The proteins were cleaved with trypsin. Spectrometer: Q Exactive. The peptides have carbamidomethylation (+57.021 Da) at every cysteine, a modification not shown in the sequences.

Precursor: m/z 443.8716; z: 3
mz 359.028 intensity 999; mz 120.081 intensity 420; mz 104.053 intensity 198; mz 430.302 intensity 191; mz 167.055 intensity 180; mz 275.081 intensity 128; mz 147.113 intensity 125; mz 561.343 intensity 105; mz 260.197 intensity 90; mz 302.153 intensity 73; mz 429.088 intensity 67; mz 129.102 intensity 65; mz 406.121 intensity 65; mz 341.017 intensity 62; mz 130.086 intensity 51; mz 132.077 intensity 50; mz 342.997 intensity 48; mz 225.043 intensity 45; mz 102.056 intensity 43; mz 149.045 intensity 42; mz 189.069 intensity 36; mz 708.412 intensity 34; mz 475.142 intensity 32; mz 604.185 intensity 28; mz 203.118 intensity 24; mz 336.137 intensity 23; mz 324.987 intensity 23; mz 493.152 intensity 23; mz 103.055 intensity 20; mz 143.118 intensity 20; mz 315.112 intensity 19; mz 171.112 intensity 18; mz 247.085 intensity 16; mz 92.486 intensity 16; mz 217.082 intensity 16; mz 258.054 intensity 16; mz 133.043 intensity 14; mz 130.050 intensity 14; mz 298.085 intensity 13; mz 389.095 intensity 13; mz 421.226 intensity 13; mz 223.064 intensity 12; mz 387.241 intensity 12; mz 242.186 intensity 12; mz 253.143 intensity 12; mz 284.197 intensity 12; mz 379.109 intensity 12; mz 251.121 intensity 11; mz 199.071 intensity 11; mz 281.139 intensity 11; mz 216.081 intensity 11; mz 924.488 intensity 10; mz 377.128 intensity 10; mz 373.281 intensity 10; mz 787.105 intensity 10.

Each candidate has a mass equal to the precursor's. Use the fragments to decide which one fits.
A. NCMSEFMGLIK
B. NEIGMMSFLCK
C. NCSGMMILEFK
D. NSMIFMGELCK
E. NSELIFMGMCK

It is A, NCMSEFMGLIK. Counting the matched b and y ions gives 10 for A, 1 for B, 2 for C, 1 for D and 1 for E.

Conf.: 99%
Marked peaks:
* 120.081 = imm F
* 104.053 = imm M
* 430.302 = y4
* 275.081 = b2
* 147.113 = y1
* 561.343 = y5
* 260.197 = y2
* 302.153 = int MGL
* 129.102 = y1-H2O
* 406.121 = b3
* 130.086 = y1-NH3
* 102.056 = imm E
* 189.069 = int MG
* 708.412 = y6
* 475.142 = b4-H2O
* 604.185 = b5-H2O
* 336.137 = int FMG
* 493.152 = b4
* 143.118 = int GL-CO
* 171.112 = int GL
* 247.085 = a2
* 217.082 = int SE
* 258.054 = b2-NH3
* 133.043 = imm C(cam)
* 389.095 = b3-NH3
* 242.186 = y2-H2O
* 284.197 = int GLI
* 379.109 = int CMS
* 199.071 = int SE-H2O
* 924.488 = y8
* 373.281 = y3